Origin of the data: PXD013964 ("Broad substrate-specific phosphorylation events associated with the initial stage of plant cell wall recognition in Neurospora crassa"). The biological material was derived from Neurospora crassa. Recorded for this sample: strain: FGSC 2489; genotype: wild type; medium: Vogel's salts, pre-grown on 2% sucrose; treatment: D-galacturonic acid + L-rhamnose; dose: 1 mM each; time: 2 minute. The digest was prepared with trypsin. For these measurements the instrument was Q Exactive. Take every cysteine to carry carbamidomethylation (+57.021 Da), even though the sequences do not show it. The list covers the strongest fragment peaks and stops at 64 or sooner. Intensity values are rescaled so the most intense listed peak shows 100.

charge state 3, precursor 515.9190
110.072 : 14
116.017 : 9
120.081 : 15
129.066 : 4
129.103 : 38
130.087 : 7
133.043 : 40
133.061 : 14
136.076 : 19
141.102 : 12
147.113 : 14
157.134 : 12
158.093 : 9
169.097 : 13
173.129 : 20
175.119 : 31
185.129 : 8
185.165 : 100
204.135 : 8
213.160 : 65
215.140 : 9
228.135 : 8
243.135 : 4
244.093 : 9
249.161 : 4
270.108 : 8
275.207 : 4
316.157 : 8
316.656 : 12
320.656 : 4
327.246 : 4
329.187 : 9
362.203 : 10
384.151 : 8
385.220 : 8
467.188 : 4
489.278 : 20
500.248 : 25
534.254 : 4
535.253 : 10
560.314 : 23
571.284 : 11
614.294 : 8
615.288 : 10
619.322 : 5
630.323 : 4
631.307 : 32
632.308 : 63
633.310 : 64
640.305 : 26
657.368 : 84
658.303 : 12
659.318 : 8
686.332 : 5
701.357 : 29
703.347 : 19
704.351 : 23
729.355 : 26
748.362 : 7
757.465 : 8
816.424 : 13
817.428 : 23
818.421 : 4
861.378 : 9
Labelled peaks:
175.119 y1+ +R
489.278 y4+ +LNS
560.314 y5+ +A
657.368 y6+ +P
329.187 y6++
385.220 b3+ +RLD
500.248 b4+ +D
571.284 b5+ +A
729.355 b7+ +SA
158.093 y1-NH3+
640.305 b6-H2O+
320.656 b6-H2O++
701.357 a7+
133.043 C(cam) immonium
Top candidate: RLDDASACPALNSR (99%)
Chemical formula: C61H104N22O23S
Monoisotopic mass: 1544.7365 Da
Explained intensity: 30%
Bonds covered: 8 of 13
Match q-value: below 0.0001